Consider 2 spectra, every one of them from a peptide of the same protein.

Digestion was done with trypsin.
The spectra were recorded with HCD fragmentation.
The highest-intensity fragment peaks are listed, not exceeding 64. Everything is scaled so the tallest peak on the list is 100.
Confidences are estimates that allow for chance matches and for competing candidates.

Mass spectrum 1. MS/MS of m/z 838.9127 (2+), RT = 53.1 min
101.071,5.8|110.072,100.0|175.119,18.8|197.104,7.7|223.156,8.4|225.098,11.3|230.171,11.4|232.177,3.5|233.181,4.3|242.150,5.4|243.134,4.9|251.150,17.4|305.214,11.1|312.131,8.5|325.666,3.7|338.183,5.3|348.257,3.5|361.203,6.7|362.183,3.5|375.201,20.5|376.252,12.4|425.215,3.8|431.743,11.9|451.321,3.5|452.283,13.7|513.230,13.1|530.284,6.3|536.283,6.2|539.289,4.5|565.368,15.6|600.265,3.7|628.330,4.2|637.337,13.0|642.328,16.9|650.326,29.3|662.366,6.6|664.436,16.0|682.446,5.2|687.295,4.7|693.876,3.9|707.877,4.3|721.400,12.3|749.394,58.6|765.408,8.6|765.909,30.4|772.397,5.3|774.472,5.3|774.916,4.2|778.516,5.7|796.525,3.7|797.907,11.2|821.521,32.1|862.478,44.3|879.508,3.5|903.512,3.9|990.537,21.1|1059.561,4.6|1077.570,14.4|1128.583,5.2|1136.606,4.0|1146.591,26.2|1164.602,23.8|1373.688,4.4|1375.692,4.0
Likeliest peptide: [TMTpro]-AC[Carbamidomethyl]NVLQSSHLED, probability 99%
Marked peaks: 513.230 y4, 600.265 y5, 687.295 y6, 376.252 b1, 536.283 b2, 650.326 b3, 749.394 b4, 862.478 b5, 990.537 b6, 1077.570 b7, 1164.602 b8, 707.877 b10++, 772.397 b11++, 1059.561 b7-H2O, 1146.591 b8-H2O, 642.328 b9-H2O++, 348.257 a1, 721.400 a4, 1136.606 a8, 197.104 int SH-CO, 223.156 int HL-CO, 225.098 int SH, 242.150 int LQ, 243.134 int LE, 251.150 int HL, 312.131 int SSH, 338.183 int SHL, 425.215 int SSHL, 101.071 imm. Q, 110.072 imm. H, 305.214 cleaved tag

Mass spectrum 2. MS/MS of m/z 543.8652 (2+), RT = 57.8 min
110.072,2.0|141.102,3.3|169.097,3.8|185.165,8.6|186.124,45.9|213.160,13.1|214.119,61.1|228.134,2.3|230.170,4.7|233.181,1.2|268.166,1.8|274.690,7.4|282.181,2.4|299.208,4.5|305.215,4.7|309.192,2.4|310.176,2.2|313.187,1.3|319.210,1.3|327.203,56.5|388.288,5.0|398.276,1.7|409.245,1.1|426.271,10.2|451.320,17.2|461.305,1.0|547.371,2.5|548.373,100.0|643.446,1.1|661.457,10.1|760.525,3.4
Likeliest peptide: NVIVIPK[TMTpro], probability 98%
Marked peaks: 451.320 y1, 548.373 y2, 661.457 y3, 760.525 y4, 214.119 b2, 327.203 b3, 426.271 b4, 643.446 y3-H2O, 309.192 b3-H2O, 310.176 b3-NH3, 409.245 b4-NH3, 186.124 a2, 299.208 a3, 398.276 a4, 185.165 int VI-CO, 213.160 int VI, 305.215 cleaved tag

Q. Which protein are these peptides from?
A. Aldo-keto reductase family 1 member B10 (AKR1B10, O60218, Homo sapiens).

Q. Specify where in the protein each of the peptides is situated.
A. NVIVIPK (257-263), ACNVLQSSHLED (298-309).

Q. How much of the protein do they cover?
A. The protein has 316 residues and they cover 19 of them (6%).